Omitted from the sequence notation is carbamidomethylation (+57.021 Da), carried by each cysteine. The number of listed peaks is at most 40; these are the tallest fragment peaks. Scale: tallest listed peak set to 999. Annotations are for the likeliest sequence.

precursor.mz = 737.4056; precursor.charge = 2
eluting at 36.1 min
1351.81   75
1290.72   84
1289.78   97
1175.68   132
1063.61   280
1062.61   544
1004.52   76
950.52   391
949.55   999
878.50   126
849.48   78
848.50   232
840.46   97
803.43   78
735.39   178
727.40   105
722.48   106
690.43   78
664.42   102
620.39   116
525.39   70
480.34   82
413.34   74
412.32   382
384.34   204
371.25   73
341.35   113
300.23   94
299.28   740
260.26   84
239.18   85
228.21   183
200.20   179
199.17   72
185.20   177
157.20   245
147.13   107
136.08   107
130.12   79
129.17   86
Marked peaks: 147.13 -> y1 | 260.26 -> y2 | 620.39 -> y5 | 735.39 -> y6 | 848.50 -> y7 | 949.55 -> y8 | 1062.61 -> y9 | 1175.68 -> y10 | 1289.78 -> y11 | 185.20 -> b2 | 299.28 -> b3 | 412.32 -> b4 | 525.39 -> b5 | 129.17 -> y1-H2O | 371.25 -> y3-H2O | 722.48 -> b7-NH3 | 157.20 -> a2 | 384.34 -> a4 | 413.34 -> b4+i | 849.48 -> y7+i | 950.52 -> y8+i | 1063.61 -> y9+i | 1290.72 -> y11+i
Leading candidate: AINLITLDCAEIK - very high
Mods: only the fixed ones
Calculated mass: 1472.7909 Da
Protein match: Aminopeptidase (Nmar_0957, A9A2E2)
Residues: 34-46
Measured neutral mass: 1472.797 Da
Order not shown by the fragments: A1-I2, C9-E11

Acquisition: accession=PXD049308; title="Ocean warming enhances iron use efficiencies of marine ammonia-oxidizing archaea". The biological source of the sample is Nitrosopumilus maritimus SCM1. Experimental condition: strain: SCM1; material: whole cells; medium: trace metal clean medium with 1 mM ammonia. Cleaved with trypsin. The instrument in this experiment was Orbitrap Fusion. Expect fragment mass errors of up to 0.5 m/z.